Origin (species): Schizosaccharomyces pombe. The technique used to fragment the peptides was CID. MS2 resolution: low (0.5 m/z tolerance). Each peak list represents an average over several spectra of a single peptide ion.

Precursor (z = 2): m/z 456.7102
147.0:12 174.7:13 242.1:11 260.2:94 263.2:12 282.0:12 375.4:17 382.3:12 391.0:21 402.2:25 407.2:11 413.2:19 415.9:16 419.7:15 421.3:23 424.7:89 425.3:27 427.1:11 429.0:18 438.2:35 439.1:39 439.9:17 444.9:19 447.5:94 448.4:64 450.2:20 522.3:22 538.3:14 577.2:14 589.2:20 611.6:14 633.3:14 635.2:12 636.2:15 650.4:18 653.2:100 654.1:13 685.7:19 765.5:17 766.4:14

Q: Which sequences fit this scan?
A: M(+15.99)DQFDLK [almost certain]

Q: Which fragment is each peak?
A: 653.2 -> b5, 260.2 -> y2, 447.5 -> precursor-18^2, 522.3 -> y4, 391.0 -> b3, 650.4 -> y5, 765.5 -> y6, 636.2 -> b5-17, 633.3 -> y5-17, 538.3 -> b4, 654.1 -> b5 M+1, 147.0 -> y1, 635.2 -> b5-18, 263.2 -> b2, 242.1 -> y2-18

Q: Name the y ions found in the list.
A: y1, y2, y4, y5 and y6.